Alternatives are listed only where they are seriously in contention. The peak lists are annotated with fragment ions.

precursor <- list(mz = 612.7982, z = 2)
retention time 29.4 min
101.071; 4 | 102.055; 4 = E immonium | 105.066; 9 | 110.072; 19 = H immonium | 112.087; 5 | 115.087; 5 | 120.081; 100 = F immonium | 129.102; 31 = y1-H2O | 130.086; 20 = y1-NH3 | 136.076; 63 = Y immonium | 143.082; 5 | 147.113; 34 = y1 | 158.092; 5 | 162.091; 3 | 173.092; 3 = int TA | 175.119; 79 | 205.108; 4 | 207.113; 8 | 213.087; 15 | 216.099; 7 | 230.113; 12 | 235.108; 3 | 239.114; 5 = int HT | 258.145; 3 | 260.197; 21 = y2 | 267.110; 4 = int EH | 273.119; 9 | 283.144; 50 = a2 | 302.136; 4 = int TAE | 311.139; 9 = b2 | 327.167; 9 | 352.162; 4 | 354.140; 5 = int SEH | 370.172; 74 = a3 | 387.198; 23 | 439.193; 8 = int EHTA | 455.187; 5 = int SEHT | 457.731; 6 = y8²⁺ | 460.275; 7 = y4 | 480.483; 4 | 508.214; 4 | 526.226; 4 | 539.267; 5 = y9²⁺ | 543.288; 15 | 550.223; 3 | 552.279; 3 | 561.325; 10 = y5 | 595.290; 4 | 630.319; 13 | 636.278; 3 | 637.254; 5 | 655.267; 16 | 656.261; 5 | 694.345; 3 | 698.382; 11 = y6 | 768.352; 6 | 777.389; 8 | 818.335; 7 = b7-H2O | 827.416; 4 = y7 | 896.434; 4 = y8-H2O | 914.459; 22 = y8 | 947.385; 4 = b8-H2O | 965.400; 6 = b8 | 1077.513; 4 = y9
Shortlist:
#1 FYSEHTAEIK, probability 99%
Modifications: none | Molecular formula: C56H81N13O18 | Calculated monoisotopic mass: 1223.5823 Da | Mass error: -0.3 ppm | Backbone bonds with an ion: 8 of 9 | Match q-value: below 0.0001 | Protein: Pre-mRNA-splicing factor Syf2 (Syf2, Q9V5Q4) | Position in protein: 208-217 | Residues the ladder does not order: A7-E8

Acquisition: This sample is of Drosophila melanogaster origin. For digestion, trypsin was used. Fragmentation: HCD; instrument: Q Exactive.